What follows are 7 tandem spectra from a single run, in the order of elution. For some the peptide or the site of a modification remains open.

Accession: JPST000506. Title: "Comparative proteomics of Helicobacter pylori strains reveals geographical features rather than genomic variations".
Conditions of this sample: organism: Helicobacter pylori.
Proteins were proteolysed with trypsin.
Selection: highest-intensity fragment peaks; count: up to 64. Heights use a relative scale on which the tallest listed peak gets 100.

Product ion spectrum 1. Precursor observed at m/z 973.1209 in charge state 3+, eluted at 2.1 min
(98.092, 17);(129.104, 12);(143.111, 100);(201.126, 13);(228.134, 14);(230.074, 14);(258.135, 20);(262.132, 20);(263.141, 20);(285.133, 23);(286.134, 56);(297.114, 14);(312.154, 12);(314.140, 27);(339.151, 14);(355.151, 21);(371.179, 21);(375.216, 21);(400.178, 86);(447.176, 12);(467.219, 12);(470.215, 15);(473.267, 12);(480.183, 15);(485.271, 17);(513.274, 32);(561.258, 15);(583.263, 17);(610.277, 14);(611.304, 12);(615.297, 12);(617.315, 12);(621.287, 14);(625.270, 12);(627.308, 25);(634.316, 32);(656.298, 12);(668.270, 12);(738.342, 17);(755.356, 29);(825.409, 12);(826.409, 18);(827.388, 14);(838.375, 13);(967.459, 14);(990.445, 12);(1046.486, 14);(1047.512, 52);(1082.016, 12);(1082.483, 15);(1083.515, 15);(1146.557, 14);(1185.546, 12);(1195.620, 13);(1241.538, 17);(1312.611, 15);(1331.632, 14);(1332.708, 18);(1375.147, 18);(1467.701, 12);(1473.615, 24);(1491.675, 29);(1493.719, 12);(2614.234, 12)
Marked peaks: 634.316 (y(5)) | 1047.512 (y(9)) | 1331.632 (y(11) +HF) | 1491.675 (y(12) +C[+57.0215]) | 1046.486 (y(18) 2+) | 1082.016 (y(19) 2+ +A) | 400.178 (b(3) +[+57.0215]-IDN) | 513.274 (b(4) +L) | 627.308 (b(5) +N) | 755.356 (b(6) +Q) | 826.409 (b(7) +A) | 129.104 (y(1)-H2O) | 2614.234 (y(23)-H2O) | 610.277 (b(5)-NH3) | 738.342 (b(6)-NH3) | 485.271 (a(4)) | 967.459 (parent-NH3 3+)
Putative peptide: [+57.0215]-IDNLNQALSEAEAC[+57.0215]HFGNLEQMIDK (prob. 35%)

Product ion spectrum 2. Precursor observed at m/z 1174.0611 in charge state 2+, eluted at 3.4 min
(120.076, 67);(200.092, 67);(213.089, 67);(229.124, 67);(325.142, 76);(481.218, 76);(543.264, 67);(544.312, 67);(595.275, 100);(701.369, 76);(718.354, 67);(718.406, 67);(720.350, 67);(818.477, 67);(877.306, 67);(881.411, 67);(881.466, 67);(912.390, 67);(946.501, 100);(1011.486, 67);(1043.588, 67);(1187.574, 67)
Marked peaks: 718.354 (b(7))
Putative peptide: NASQGLFVSMKDNGTNFM[+15.9949]GALK picked at isotope +1 (prob. 25%) or NASQGLFVSM[+15.9949]KDNGTNFMGALK picked at isotope +1 (prob. 20%) or NASQGLFVSM[+15.9949]KDN[+0.9840]GTNFMGALK (prob. 5%)

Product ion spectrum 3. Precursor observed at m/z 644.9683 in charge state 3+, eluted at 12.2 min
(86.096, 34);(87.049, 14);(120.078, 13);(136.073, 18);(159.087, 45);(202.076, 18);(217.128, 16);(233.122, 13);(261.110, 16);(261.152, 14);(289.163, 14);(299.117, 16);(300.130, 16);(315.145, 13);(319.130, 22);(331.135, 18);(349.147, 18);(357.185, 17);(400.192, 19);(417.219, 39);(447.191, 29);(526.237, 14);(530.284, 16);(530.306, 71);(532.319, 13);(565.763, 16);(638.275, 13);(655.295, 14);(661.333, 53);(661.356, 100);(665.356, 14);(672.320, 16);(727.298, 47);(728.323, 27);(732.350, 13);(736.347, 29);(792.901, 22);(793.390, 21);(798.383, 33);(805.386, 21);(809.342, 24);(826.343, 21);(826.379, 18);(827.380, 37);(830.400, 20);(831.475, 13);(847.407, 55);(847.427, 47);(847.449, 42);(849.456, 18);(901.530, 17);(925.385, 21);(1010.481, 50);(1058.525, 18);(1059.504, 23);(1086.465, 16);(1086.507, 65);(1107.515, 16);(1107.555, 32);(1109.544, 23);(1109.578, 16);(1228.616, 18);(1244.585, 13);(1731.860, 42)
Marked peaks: 289.163 (y(2) +NR) | 417.219 (y(3) +Q) | 530.306 (y(4) +L) | 661.356 (y(5) +M) | 847.427 (y(6) +W) | 1010.481 (y(7) +Y) | 1107.555 (y(8) +P) | 672.320 (y(10) 2+ +D[+21.9819]V) | 736.347 (y(11) 2+ +Q) | 792.901 (y(12) 2+ +L) | 1731.860 (y(13) +F) | 349.147 (b(3) +NSF) | 727.298 (b(6) +LQD[+21.9819]) | 826.379 (b(7) +V) | 1086.507 (b(9) +PY) | 400.192 (y(3)-NH3) | 830.400 (y(6)-NH3) | 331.135 (b(3)-H2O) | 809.342 (b(7)-NH3) | 798.383 (a(7)) | 86.096 (Imm-L/I) | 136.073 (Imm-Y)
Putative peptide: NSFLQDVPYWMLQNR with a sodium ion in place of a proton (+21.982 Da); the site is not settled (prob. 90%)

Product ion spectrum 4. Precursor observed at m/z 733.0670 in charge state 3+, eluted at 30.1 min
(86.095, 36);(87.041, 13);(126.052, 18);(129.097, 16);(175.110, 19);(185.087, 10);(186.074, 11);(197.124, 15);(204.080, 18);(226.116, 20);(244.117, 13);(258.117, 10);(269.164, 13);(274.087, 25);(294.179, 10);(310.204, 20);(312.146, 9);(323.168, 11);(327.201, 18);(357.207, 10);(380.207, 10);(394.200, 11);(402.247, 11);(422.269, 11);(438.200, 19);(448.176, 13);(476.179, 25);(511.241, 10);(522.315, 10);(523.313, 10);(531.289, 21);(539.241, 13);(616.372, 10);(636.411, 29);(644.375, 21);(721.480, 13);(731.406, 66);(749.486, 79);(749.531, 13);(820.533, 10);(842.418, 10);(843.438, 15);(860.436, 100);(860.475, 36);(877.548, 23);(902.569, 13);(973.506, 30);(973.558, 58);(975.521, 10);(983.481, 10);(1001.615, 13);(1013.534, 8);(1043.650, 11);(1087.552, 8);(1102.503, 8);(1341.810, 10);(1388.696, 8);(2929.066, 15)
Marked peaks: 402.247 (y(3) +NLR) | 531.289 (y(4) +E) | 644.375 (y(5) +L) | 731.406 (y(6) +S) | 327.201 (b(3) +TPK) | 86.095 (Imm-L/I)
Putative peptide: TPKSVLIAGPC[+57.0215]VIESLENLR picked at isotope +1 (prob. 90%)
PTMs: carbamidomethylation on C11
Elemental formula: C96H166N26O30S
Intensity explained: 16%
Bonds covered: 5 of 19
Protein match: 2-dehydro-3-deoxyphosphooctonate aldolase (kdsA, P56060)
Protein's organism: Helicobacter pylori

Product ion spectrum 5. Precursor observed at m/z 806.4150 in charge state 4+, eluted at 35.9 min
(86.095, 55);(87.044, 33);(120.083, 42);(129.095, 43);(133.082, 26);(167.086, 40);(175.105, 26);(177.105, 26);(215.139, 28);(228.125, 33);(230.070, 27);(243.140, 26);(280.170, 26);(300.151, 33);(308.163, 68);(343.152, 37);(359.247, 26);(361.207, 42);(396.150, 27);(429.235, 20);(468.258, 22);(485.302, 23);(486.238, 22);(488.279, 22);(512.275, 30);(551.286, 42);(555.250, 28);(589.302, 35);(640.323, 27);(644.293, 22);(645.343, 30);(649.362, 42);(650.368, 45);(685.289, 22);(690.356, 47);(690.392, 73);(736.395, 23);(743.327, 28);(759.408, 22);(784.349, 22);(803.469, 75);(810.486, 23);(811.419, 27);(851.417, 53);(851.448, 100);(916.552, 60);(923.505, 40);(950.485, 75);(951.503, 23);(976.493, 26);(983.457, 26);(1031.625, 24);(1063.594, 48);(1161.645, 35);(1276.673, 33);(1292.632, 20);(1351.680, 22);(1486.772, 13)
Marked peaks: 359.247 (y(3) +IAR) | 488.279 (y(4) +E) | 690.392 (y(6) +TT) | 803.469 (y(7) +L) | 916.552 (y(8) +L) | 1161.645 (y(10) +MN) | 1276.673 (y(11) +D) | 649.362 (b(5)) | 736.395 (b(6) +S) | 851.417 (b(7) +D) | 950.485 (b(8) +V) | 1063.594 (b(9) +I) | 1292.632 (b(11) +ND) | 1486.772 (y(13)-NH3) | 429.235 (int. IEVS) | 86.095 (Imm-L/I)
Putative peptide: [+57.0215]-HLIEVSDVINDTTQPNLDMNLLTTEIAR (prob. 55%) or H[+57.0215]LIEVSDVINDTTQPNLDMNLLTTEIAR (prob. 15%)
The peaks do not settle the modification site.

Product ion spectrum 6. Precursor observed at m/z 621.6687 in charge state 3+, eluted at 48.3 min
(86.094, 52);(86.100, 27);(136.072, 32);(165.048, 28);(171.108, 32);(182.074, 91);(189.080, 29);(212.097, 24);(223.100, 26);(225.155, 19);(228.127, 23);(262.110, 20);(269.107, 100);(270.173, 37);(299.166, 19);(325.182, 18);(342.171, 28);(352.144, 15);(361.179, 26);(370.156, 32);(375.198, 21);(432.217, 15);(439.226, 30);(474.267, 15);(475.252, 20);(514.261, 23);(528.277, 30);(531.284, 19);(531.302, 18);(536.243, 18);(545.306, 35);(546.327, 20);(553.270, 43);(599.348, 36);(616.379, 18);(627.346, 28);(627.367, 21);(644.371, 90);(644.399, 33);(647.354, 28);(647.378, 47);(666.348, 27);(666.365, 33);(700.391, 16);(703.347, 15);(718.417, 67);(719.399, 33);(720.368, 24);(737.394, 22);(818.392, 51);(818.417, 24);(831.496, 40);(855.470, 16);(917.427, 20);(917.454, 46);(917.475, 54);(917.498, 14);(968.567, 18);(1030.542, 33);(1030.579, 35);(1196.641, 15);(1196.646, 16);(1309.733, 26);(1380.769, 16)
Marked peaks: 370.156 (y(3) +TSY) | 531.284 (b(5)) | 644.371 (b(6) +L) | 855.470 (b(8) +PN) | 968.567 (b(9) +L) | 1196.641 (b(11) +NN) | 1309.733 (b(12) +L) | 1380.769 (b(13) +A) | 352.144 (y(3)-H2O) | 514.261 (b(5)-NH3) | 627.346 (b(6)-NH3) | 616.379 (a(6)) | 86.094 (Imm-L/I)
Putative peptide: VAVFNLPNLNNLAITSY (prob. 99%)
PTMs: none
Elemental formula: C86H135N21O25
Intensity explained: 19%
Bonds covered: 8 of 16
Protein match: CagA (cagA, Q6VRJ6)
Protein's organism: Helicobacter pylori

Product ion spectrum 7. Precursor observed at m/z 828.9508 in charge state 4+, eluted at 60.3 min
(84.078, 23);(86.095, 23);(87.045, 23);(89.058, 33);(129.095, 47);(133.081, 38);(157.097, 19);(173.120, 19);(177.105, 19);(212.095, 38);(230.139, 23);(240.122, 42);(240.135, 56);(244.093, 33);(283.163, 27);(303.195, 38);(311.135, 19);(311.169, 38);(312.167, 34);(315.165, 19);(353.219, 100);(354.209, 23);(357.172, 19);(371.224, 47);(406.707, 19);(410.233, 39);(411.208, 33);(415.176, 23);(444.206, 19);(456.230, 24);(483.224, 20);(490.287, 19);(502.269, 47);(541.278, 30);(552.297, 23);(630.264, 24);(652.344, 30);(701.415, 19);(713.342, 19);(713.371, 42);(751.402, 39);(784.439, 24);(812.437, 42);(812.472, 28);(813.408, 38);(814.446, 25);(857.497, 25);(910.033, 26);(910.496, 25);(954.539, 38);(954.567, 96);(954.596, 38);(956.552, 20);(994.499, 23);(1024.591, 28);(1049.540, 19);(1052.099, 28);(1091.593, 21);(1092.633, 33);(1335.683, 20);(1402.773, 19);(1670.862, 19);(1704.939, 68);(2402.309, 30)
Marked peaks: 701.415 (y(7)) | 857.497 (y(9) +GV) | 954.567 (y(10) +P) | 1704.939 (y(17)) | 2402.309 (y(24)) | 157.097 (b(1) +[+57.0215]-V) | 371.224 (b(3) +TI) | 502.269 (b(4) +M) | 713.371 (b(6) +PN) | 812.437 (b(7) +V) | 1024.591 (b(9) +VI) | 240.135 (b(2)-H2O) | 353.219 (b(3)-H2O) | 784.439 (a(7)) | 244.093 (int. GEG) | 315.165 (int. NSL) | 456.230 (int. IMPN) | 86.095 (Imm-L/I)
Putative peptide: [+57.0215]-VTIMPNVVIGEGVEIGENSLIHPGVVIADGVK (prob. 40%)